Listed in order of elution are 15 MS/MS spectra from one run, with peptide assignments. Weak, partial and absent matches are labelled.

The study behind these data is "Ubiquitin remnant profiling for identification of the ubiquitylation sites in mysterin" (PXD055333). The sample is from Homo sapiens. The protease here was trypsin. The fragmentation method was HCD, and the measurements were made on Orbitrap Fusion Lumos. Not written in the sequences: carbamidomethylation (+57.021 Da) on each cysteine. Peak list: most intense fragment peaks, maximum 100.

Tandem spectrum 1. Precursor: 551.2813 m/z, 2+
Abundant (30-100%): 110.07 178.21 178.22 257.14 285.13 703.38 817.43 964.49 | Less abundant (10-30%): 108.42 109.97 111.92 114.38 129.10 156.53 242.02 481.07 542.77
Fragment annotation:
mz,ion
703.38,y5
817.43,y6 +N
964.49,y7 +F
285.13,b2 +HF
257.14,a2
542.77,p-NH3 2+
110.07,immonium H
Candidates:
1) HFNK[+114.0429]TGQR - 0.90

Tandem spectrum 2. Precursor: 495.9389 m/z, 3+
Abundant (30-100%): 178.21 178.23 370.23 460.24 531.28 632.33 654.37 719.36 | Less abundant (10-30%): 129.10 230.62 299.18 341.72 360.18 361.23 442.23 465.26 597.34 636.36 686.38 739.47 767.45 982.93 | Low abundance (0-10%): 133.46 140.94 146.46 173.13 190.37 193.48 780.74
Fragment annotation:
mz,ion
460.24,y4
230.62,y4 2+
531.28,y5 +A
632.33,y6 +T
719.36,y7 +S
360.18,y7 2+
654.37,b5
767.45,b6 +L
129.10,y1-H2O
442.23,y4-H2O
636.36,b5-H2O
Candidates:
1) K[+114.0429]RPASLSTAPSEK - 0.90

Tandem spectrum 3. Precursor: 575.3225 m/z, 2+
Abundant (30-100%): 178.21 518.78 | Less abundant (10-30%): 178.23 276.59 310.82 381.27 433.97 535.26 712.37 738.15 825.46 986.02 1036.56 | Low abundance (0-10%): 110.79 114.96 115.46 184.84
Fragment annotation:
mz,ion
712.37,y5
825.46,y6 +L
1036.56,y8 +PN
518.78,y8 2+
Candidates:
1) LPNLGK[+114.0429]HEK - 0.60
2) LPNLGKHEK[+114.0429] - 0.30
Localization is not certain.

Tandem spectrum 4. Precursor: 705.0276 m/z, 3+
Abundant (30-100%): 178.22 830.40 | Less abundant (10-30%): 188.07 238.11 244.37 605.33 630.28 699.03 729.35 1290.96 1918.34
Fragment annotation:
mz,ion
630.28,y6
729.35,y7 +V
830.40,y8 +T
699.03,p-H2O 3+
Candidates:
1) GTK[+114.0429]HLSPYATLTVGDSSHK - 0.60

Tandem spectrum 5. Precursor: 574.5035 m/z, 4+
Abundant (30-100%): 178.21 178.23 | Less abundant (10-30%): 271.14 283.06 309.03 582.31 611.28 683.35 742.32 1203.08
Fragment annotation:
mz,ion
582.31,y4
683.35,y5 +T
611.28,b9-H2O 2+
Candidates:
1) HAHK[+114.0429]FCNTEDEETMYLR - 0.60

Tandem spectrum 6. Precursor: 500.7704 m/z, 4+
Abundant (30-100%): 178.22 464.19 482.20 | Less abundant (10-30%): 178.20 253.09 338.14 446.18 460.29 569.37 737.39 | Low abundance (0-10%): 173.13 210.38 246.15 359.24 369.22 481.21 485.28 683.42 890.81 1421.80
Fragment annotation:
mz,ion
246.15,y2 +AR
359.24,y3 +L
460.29,y4 +T
253.09,b2 +DH
481.21,b4 +ID
Candidates:
1) DHIDYQK[+114.0429]DKVALTLAR - 0.50
2) DHIDYQKDK[+114.0429]VALTLAR - 0.40
Localization is not certain.

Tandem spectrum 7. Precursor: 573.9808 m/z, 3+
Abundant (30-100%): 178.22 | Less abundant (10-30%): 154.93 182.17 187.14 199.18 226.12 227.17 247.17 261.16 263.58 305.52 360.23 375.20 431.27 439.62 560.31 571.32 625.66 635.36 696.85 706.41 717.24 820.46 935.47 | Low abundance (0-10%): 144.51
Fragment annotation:
mz,ion
261.16,y2 +NK
360.23,y3 +V
560.31,y5 +EA
820.46,y7 +FL
935.47,y8 +D
Candidates:
1) KIATEK[+114.0429]DFLEAVNK - 0.60
2) K[+114.0429]IATEKDFLEAVNK - 0.30
Localization is not certain.

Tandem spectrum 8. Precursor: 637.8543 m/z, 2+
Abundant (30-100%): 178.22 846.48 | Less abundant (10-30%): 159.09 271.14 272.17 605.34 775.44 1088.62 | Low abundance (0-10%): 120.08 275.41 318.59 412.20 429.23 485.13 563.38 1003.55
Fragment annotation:
mz,ion
272.17,y2 +PR
605.34,y5 +YGL
775.44,y7 +GL
846.48,y8 +A
1088.62,y9 +K[+114.0429]
429.23,b2 +WK[+114.0429]
1003.55,b8
412.20,b2-NH3
159.09,immonium W
Candidates:
1) WK[+114.0429]AGLYGLPR - 0.99

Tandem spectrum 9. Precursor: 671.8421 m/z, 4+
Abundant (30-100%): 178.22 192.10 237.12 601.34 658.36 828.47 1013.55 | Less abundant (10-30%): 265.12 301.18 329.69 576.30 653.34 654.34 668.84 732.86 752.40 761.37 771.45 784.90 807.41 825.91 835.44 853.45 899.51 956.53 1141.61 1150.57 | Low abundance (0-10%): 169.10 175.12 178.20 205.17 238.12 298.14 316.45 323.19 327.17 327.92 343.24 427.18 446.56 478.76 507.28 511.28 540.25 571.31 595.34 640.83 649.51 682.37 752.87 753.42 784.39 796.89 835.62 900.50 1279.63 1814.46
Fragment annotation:
mz,ion
175.12,y1 +R
601.34,y4 +PSK[+114.0429]
301.18,y4 2+
658.36,y5 +G
329.69,y5 2+
771.45,y6 +L
828.47,y7 +G
899.51,y8 +A
956.53,y9 +G
478.76,y9 2+
1013.55,y10 +G
507.28,y10 2+
1141.61,y12 +GA
571.31,y12 2+
784.39,y16 2+
807.41,y24 3+
265.12,b2 +YT
825.91,y17-H2O 2+
237.12,a2
169.10,internal PA
298.14,internal PAE
653.34,internal PAYAHL
Candidates:
1) YTPAYAHLVTPAEEGAGGAGLGPSK[+114.0429]R - 0.90

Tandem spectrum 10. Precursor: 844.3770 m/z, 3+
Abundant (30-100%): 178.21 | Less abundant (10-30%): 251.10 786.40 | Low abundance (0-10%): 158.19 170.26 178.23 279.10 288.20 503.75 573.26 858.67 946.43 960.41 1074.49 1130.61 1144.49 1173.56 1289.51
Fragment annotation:
mz,ion
786.40,y7
946.43,y8 +C
1074.49,y9 +Q
1173.56,y10 +V
279.10,b2 +DY
251.10,a2
Candidates:
1) DYDAMGSQTK[+114.0429]FVQCPDGELQK - 0.90

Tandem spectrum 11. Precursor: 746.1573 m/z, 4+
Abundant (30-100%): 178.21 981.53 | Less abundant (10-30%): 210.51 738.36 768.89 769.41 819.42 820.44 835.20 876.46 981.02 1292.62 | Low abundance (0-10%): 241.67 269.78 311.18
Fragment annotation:
mz,ion
768.89,y14 2+
819.42,y15 2+ +T
981.02,y18 2+ +PLL
981.53,y18 2+ M+1
Candidates:
1) [-17.0265]-QDLVK[+114.0429]AGVLPLLTGAITHHGHHTDVVR - 0.60

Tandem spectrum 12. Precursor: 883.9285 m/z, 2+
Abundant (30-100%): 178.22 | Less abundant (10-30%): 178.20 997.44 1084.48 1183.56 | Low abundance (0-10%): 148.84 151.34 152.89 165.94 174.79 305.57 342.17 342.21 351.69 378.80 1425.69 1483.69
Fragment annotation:
mz,ion
1084.48,y8
1183.56,y9 +V
1425.69,y10 +K[+114.0429]
342.17,b3 +[+42.0106]-GEI
Candidates:
1) [+42.0106]-GEIK[+114.0429]VSPDYNWFR - 0.90

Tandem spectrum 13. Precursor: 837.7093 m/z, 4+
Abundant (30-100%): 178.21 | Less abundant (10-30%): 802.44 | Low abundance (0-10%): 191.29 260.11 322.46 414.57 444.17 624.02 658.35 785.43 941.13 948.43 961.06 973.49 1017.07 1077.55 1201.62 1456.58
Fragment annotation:
mz,ion
802.44,y6
658.35,y11 2+
260.11,b2 +MQ
1017.07,b18 2+
785.43,y6-NH3
1201.62,y10-NH3
Candidates:
1) MQIFVKTLTGKTITLEVEPSDTIENVK[+114.0429]AK - 0.50

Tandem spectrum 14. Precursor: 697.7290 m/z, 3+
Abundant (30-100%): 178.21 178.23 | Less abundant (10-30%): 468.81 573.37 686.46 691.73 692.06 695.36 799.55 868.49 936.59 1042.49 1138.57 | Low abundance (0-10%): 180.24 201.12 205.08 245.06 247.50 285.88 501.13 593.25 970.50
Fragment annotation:
mz,ion
573.37,y5
686.46,y6 +L
799.55,y7 +L
936.59,y8 +H
468.81,y8 2+
868.49,y15 2+
1042.49,b9
1138.57,b10-NH3
691.73,p-H2O 3+
692.06,p-NH3 3+
Candidates:
1) QNLHFTEATLHLLLTLAR - 0.90

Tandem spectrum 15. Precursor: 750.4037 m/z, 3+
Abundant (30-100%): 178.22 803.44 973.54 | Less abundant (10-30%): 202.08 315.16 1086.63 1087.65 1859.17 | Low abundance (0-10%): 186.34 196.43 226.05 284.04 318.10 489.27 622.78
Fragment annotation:
mz,ion
489.27,y4
803.44,y7 +SNL
973.54,y9 +GI
1086.63,y10 +L
202.08,b2 +SN
315.16,b3 +I
Candidates:
1) SNILDSICFLLGISNLSQVR - 0.90